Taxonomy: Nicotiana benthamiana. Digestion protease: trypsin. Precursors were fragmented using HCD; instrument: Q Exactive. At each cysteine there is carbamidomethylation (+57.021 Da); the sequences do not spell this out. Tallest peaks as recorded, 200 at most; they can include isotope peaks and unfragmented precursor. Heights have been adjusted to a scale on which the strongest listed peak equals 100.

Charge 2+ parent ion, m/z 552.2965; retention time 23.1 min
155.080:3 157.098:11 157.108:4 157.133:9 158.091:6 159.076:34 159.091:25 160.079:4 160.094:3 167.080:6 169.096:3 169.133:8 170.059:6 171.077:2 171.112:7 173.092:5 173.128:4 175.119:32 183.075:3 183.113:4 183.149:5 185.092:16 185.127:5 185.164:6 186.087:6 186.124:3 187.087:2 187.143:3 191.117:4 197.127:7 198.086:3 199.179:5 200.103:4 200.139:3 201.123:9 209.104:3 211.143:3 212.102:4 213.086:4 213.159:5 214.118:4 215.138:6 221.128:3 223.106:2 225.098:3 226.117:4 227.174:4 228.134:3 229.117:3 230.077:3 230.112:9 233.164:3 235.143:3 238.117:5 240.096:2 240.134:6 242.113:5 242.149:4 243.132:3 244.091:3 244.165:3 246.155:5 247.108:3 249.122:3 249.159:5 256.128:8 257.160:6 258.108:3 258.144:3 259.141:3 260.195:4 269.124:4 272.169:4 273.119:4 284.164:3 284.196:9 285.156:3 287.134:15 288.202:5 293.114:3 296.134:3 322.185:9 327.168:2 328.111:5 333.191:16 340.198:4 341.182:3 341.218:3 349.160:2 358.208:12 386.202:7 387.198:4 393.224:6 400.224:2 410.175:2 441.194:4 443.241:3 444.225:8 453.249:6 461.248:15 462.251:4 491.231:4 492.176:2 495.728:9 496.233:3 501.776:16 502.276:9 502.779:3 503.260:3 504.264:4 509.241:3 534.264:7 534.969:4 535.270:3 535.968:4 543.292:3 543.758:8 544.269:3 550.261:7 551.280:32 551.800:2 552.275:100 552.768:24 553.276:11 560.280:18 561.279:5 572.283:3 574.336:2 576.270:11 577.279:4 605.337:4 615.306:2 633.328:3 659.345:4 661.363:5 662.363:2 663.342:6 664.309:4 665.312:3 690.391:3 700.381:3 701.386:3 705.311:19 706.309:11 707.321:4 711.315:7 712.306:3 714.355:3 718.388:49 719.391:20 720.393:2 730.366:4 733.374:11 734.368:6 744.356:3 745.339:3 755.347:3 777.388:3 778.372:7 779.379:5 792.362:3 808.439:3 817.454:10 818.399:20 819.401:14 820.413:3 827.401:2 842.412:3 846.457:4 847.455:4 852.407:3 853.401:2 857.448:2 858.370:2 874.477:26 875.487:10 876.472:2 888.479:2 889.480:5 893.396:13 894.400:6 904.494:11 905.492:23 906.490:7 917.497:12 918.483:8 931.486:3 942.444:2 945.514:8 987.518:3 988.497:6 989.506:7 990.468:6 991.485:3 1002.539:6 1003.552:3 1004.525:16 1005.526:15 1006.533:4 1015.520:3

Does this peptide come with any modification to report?
No modification to report.

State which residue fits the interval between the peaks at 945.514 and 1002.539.
The peaks are 57.025 apart, matching glycine (G) with residue mass 57.021.

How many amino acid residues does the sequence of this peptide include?
Its length is 11 residues.

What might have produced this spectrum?
TGAGVGSIQWK
Posterior probability: 99%

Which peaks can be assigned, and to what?
333.191 [y2] | 461.248 [y3] | 574.336 [y4] | 661.363 [y5] | 718.388 [y6] | 817.454 [y7] | 874.477 [y8] | 945.514 [y9] | 1002.539 [y10] | 501.776 [y10^2] | 159.076 [b2] | 230.112 [b3] | 287.134 [b4] | 386.202 [b5] | 443.241 [y3-18] | 444.225 [y3-17] | 322.185 [y5-18^2] | 700.381 [y6-18] | 400.224 [y7-18^2] | 857.448 [y8-17] | 212.102 [b3-18] | 269.124 [b4-18] | 259.141 [a4] | 358.208 [a5] | 543.292 [prec-18^2] | 186.087 [GAG internal] | 214.118 [GVG internal] | 228.134 [AGV internal] | 240.134 [GSI-18 internal] | 258.144 [GSI internal] | 285.156 [GAGV internal] | 159.091 [imm W] | 160.079 [b2 M+1] | 160.094 [imm W M+1] | 462.251 [y3 M+1] | 502.276 [y10^2 M+1] | 502.779 [y10^2 M+2] | 662.363 [y5 M+1] | 719.391 [y6 M+1] | 720.393 [y6 M+2] | 875.487 [y8 M+1]

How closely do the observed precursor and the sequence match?
m/z (calc) = 552.2958; error = +1.2 ppm.

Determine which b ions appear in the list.
b2, b3, b4 and b5.

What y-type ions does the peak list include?
y2, y3, y4, y5, y6, y7, y8, y9 and y10.